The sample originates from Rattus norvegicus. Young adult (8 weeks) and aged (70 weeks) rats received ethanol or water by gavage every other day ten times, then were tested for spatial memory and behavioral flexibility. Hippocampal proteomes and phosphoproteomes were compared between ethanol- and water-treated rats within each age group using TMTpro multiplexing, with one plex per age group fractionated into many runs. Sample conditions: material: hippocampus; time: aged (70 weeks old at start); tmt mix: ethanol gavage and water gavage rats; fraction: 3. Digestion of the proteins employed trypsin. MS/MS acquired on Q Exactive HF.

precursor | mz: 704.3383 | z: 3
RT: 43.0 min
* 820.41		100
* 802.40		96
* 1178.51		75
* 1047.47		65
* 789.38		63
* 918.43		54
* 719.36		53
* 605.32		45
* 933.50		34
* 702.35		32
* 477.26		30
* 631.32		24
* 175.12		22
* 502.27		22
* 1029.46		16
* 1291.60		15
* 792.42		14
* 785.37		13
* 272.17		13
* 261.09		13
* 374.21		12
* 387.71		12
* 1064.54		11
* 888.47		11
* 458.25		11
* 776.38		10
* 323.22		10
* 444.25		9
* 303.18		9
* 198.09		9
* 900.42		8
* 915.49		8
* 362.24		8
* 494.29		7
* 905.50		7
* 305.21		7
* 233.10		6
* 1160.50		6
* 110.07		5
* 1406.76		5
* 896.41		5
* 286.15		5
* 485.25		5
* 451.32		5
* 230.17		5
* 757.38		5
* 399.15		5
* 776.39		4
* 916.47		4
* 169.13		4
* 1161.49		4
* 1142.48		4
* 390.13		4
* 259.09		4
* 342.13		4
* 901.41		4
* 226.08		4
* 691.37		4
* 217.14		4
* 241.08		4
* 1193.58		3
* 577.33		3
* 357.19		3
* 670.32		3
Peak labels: y1 (175.12), y2 (303.18), y3 (374.21), y4 (502.27), y5 (631.32), y6 (702.35), y7 (789.38), y8 (918.43), y9 (1047.47), y10 (1178.51), y11 (1291.60), b1 (362.24), b2 (477.26), b3 (605.32), b4 (719.36), b5 (820.41), b6 (933.50), b7 (1064.54), b8 (1193.58), y2-NH3 (286.15), y3-NH3 (357.19), y4-NH3 (485.25), y8-H2O (900.42), y8-NH3 (901.41), y9-H2O (1029.46), y10-H2O (1160.50), y10-NH3 (1161.49), b5-H2O (802.40), b6-H2O (915.49), b6-NH3 (916.47), a3 (577.33), a4 (691.37), a5 (792.42), a6 (905.50), int. ME-CO (233.10), int. EE-H2O (241.08), int. EE (259.09), int. ME (261.09), int. MEE (390.13), cleaved tag (305.21)
Sequence: [TMTpro]-GDQNTLMEESAEQAQR
Reliability: very strong, 99%
Competing matches: none
Mods: a TMTpro tag on the N-terminus; Molecular formula: C78[13C]7H140N24[15N]2O34S; Calculated monoisotopic mass: 2109.9922 Da; Cleavages seen: 15 of 15; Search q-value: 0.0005; Protein: Dynamin-1 (Dnm1, P21575); Location: 709-724; Measured neutral mass: 2109.993 Da; Cleavage: one end was not made by the enzyme; Order not fixed by the main ion series: none